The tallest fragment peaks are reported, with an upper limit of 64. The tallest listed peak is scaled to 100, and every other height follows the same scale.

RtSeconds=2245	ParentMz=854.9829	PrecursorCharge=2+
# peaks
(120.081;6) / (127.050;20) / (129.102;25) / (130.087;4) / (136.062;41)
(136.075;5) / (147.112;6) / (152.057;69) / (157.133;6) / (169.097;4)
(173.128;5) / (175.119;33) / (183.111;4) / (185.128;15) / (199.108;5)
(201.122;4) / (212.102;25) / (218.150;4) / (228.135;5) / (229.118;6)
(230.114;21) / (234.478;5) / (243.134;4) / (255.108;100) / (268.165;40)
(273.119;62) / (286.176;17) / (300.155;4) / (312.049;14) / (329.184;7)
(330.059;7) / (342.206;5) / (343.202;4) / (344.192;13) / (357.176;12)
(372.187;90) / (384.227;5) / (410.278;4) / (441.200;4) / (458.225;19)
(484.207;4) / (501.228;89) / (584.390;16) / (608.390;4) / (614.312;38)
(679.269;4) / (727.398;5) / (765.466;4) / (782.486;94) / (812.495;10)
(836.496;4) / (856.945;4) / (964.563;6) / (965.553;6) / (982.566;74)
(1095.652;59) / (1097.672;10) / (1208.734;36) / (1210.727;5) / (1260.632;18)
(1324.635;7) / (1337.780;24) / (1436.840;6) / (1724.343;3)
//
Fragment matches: 157.133: int AL-CO; 169.097: int AP; 175.119: y1; 185.128: int AL; 199.108: int PT; 201.122: int VE-CO; 228.135: int QV; 229.118: int VE; 243.134: int EL; 255.108: b2-H2O; 273.119: b2; 344.192: a3; 357.176: int QVE; 372.187: b3; 410.278: int PALK; 484.207: b4-NH3; 501.228: b4; 584.390: y5; 614.312: b5; 727.398: b6; 765.466: y7-NH3; 782.486: y7; 836.496: y8-NH3; 964.563: y9-H2O; 982.566: y9; 1095.652: y10; 1208.734: y11; 1337.780: y12; 1436.840: y13
Candidate: [Carbamyl]-TQVELLEAPTPALKR
Match confidence: very high, 99%
Modifications: carbamylation on the N-terminus; Calculated monoisotopic mass: 1707.9519 Da; Error: -0.4 ppm; Protein match: Glycogen [starch] synthase, muscle (GYS1, P13807); Residues: 75-89; Taxon: Homo sapiens; Precursor neutral mass: 1707.951 Da

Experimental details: Species of origin: Homo sapiens. Conditions of this sample: material: lung tissue; clinical group: lung squamous cell carcinoma tumor; method: label-free LC-MS/MS, Q Exactive, basic reversed-phase fractionation; fraction: bRPLC fraction 05. Cleaved with trypsin. Note that fragmentation was by HCD.